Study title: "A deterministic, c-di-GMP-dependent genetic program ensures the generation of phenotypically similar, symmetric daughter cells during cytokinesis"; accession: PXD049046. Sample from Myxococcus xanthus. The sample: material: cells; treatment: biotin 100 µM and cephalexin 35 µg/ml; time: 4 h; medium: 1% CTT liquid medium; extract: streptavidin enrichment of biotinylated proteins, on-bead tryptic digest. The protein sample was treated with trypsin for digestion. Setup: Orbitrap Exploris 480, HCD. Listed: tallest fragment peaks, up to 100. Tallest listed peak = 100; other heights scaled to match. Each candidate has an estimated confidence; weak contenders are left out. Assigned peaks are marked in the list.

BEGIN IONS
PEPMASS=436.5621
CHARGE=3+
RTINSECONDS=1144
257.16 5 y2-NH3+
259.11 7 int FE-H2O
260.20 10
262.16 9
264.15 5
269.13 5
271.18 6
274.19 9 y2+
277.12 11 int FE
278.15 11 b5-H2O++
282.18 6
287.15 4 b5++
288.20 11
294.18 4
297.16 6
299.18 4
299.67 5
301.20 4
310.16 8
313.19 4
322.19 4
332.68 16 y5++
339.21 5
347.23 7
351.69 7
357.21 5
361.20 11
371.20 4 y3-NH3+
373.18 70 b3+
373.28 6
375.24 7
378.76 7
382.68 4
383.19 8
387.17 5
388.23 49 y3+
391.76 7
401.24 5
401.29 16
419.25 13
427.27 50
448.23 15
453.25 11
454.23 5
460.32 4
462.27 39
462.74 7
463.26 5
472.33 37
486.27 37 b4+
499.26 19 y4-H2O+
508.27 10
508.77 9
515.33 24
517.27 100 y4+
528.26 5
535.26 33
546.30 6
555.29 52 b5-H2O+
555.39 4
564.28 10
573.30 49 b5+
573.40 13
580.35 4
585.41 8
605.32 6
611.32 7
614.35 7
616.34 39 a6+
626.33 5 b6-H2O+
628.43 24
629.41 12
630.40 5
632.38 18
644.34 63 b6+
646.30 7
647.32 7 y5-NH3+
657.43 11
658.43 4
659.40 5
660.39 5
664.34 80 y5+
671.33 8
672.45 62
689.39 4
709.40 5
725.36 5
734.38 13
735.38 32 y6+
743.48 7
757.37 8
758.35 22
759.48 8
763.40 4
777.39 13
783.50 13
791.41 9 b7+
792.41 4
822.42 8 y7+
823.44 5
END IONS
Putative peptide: RTDLSAFENVR
Conf.: 0.99
PTMs: none | Error: +1.2 ppm | Matched intensity: 46% | Bonds covered: 7 of 10 | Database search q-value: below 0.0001 | From protein: DNA gyrase subunit A (gyrA, A0A7Y4MRZ6) | Organism: Myxococcus xanthus | Stretches of unproven order: R1-D3, V10-R11